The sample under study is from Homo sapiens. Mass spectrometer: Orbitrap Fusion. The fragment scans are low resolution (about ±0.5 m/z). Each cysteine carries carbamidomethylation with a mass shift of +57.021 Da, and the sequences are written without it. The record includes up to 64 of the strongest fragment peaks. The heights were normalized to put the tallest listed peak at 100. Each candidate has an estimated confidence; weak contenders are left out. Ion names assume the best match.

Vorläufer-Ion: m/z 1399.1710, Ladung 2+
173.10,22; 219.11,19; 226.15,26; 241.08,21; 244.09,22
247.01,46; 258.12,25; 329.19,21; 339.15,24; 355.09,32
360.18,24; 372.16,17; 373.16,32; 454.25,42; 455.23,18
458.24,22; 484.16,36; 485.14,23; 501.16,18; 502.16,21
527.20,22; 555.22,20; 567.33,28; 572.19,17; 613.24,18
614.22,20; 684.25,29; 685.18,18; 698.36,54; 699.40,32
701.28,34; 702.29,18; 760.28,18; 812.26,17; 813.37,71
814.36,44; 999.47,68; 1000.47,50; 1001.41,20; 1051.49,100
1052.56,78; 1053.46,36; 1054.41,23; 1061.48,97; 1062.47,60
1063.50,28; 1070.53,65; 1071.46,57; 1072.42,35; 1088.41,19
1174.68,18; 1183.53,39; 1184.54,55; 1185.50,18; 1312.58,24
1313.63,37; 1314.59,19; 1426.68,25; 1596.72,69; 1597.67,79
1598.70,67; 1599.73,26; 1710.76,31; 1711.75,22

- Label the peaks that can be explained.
  * 226.15 = y2 +AK(+8)
* 339.15 = y3 +L
* 454.25 = y4 +D
* 567.33 = y5 +L
* 698.36 = y6 +M
* 813.37 = y7 +D
* 999.47 = y8 +W
* 1070.53 = y9 +A
* 1312.58 = y11 +EL
* 1596.72 = y14 +GNL
* 329.19 = b3 +SLQ
* 458.24 = b4 +E
* 572.19 = b5 +N
* 701.28 = b6 +E
* 1088.41 = b9 +EEE
* 555.22 = b5-NH3
* 684.25 = b6-NH3
* 812.26 = b7-H2O
* 1184.54 = b10-NH3
* 1597.67 = b14-NH3
* 1710.76 = b15-NH3
* 173.10 = a2
* 1183.53 = y10 or b10-H2O
* 699.40 = y6 isotope
* 702.29 = b6 isotope
* 814.36 = y7 isotope
* 1000.47 = y8 isotope
* 1185.50 = b10-NH3 isotope
* 1598.70 = b14-NH3 isotope
* 1711.75 = b15-NH3 isotope

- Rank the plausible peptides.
  SLQENEEEEIGNLELAWDMLDLAK(+8)
Confidence: 99%

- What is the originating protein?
  Nuclear autoantigenic sperm protein (NASP, P49321), residues 503 to 526.

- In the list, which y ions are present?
  y2, y3, y4, y5, y6, y7, y8, y9, y11 and y14.

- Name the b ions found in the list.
  b3, b4, b5, b6 and b9.

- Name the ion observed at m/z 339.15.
  Identity of m/z 339.15: y3 - the last 3 residues (LAK), charge 1+.